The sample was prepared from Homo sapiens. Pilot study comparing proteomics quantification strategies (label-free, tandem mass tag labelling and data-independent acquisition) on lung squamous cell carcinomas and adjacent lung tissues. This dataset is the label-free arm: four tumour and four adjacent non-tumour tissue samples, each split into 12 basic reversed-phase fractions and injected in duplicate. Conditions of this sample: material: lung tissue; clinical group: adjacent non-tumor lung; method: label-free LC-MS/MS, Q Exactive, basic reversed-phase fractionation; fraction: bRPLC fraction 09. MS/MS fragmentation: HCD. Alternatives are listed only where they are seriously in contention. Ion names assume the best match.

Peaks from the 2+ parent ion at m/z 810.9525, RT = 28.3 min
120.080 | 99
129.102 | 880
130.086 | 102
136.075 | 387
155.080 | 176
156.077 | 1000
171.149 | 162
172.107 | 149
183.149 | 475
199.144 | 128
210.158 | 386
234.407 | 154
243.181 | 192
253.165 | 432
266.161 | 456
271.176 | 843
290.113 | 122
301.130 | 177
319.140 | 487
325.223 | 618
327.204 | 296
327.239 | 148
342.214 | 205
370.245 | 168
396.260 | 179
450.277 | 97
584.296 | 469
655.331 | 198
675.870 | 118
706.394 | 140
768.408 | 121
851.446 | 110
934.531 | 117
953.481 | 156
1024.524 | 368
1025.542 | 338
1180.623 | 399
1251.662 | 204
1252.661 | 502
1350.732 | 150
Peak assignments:
y1+ +H 156.077
y2+ +Y 319.140
y4+ +HK 584.296
y5+ +A 655.331
y6+ +L 768.408
y8+ +NA 953.481
y9+ +A 1024.524
y11+ +GV 1180.623
y12+ +A 1251.662
y13+ +V 1350.732
y13++ 675.870
b1+ +(+43.01)-K 172.107
b2+ +V 271.176
b3+ +V 370.245
y2-H2O+ 301.130
b2-H2O+ 253.165
a2+ 243.181
int. VV-CO 171.149
int. VV 199.144
int. HK 266.161
int. VVAG 327.204
Imm-Y 136.075
Candidate sequences:
* (+43.01)-KVVAGVANALAHKYH (99%)
Molecular formula: C73H117N23O19 | Backbone bonds with an ion: 11 of 14 | Measured neutral mass: 1619.890 Da | Residues whose order the peaks leave open: G5-V6, N8-A9, H12-K13